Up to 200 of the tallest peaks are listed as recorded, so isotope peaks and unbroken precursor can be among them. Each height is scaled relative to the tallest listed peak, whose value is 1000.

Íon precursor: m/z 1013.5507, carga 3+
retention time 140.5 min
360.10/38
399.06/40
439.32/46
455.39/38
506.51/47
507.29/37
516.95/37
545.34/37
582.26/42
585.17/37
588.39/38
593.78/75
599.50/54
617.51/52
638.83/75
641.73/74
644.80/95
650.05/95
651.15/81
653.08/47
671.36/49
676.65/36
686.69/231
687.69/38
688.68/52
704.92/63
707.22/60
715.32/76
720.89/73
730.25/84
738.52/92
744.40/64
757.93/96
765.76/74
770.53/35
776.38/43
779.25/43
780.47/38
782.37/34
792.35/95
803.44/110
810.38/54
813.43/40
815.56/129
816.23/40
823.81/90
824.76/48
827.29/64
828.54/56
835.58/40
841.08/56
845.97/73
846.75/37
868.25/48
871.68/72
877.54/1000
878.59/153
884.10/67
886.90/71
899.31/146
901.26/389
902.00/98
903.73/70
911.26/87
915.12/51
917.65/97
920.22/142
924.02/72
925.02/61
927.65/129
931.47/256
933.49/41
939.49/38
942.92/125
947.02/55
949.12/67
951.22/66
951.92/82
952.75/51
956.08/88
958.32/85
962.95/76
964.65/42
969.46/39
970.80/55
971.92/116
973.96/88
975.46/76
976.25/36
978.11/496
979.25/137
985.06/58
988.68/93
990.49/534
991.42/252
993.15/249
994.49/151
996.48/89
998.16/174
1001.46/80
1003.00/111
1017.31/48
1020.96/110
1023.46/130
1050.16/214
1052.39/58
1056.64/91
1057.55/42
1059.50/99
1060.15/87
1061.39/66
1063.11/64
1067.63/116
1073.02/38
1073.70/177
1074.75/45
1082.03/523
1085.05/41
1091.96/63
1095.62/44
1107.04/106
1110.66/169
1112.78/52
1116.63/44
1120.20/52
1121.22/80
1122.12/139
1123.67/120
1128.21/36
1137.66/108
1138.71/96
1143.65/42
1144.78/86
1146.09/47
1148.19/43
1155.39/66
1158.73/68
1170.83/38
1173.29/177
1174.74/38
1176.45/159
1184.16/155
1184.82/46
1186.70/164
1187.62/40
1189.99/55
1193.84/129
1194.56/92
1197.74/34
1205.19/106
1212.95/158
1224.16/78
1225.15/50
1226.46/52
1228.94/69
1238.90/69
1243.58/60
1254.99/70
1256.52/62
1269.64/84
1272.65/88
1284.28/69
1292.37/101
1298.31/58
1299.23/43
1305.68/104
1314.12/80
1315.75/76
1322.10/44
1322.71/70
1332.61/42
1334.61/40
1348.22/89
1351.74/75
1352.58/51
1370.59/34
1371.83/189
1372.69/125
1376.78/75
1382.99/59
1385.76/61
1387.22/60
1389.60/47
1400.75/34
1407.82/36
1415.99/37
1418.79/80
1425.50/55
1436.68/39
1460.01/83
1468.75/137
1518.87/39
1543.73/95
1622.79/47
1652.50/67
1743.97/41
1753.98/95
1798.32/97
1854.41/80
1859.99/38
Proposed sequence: (tmt)-QETVGTLDLGGASTQITFLPQFEK(tmt)
Estimated probability: 0.90
Molecular formula: C131[13C]8H222N30[15N]2O43 | Calculated mass: 3037.6378 Da | Mass error: -2.5 ppm | Explained intensity: 26% | Cleavages seen: 12 of 23 | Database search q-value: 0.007 | Organism: Homo sapiens | Order not fixed by the main ion series: Q1-T3, V4-G5, T6-D8, G10-A12, T14-Q15, P20-Q21, F22-K24
Interpreted peaks: b3 = 588.39, b12++ = 686.69, b13++ = 730.25, b5 = 744.40, y5 = 877.54, y5 M+1 = 878.59, b16++ = 901.26, b17++ = 951.92, y6 = 990.49, y6 M+1 = 991.42, b8-NH3 = 1056.64, b8-NH3 M+1 = 1057.55, b8 = 1073.70, b8 M+1 = 1074.75, b19++ = 1082.03, b20-H2O++ = 1121.22, y7 = 1137.66, y7 M+1 = 1138.71, b9 = 1186.70, b9 M+1 = 1187.62, b21++ = 1194.56, y9 = 1351.74, y9 M+1 = 1352.58, b12 = 1371.83, b12 M+1 = 1372.69

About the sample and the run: The sample was taken from Homo sapiens. Enzyme used for proteolysis: trypsin. Acquired on Orbitrap Fusion Lumos with CID. Fragment m/z values are accurate only to about 0.5.